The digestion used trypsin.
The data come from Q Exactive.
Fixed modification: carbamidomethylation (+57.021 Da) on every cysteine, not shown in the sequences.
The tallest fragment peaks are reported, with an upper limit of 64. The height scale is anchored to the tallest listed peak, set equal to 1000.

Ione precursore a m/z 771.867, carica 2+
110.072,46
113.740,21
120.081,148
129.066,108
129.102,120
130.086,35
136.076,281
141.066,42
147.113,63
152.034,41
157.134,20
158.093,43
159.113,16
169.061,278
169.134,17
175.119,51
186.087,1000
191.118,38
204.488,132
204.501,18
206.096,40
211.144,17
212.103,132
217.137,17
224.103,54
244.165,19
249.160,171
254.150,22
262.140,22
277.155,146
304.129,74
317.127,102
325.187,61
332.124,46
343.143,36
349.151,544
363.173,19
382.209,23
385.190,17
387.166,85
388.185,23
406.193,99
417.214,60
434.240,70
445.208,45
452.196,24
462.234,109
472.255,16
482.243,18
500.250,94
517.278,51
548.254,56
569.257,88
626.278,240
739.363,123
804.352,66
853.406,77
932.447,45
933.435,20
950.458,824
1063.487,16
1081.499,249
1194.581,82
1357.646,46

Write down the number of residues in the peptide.
Residues: 14.

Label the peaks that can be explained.
147.113 = y_1 | 262.140 = y_2 | 406.193 = y_4 | 569.257 = y_5 | 626.278 = y_6 | 739.363 = y_7 | 853.406 = y_8 | 950.458 = y_9 | 1081.499 = y_10 | 1357.646 = y_12 | 186.087 = b_2 | 349.151 = b_3 | 462.234 = b_4 | 129.102 = y_1-H2O | 130.086 = y_1-NH3 | 388.185 = y_4-H2O | 932.447 = y_9-H2O | 933.435 = y_9-NH3 | 1063.487 = y_10-H2O | 169.061 = b_2-NH3 | 332.124 = b_3-NH3 | 445.208 = b_4-NH3 | 158.093 = a_2 | 434.240 = a_4 | 212.103 = PN internal | 249.160 = YL-CO internal | 277.155 = YL internal | 325.187 = PNI internal | 343.143 = MPN internal | 382.209 = PNIG internal | 136.076 = imm. Y

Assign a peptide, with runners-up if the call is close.
GQYLMPNIGYGSDK, secure

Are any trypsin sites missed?
No site was missed.

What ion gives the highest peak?
m/z 186.087, ion b_2, the first 2 residues (GQ), charge 1+.

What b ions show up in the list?
b2, b3 and b4.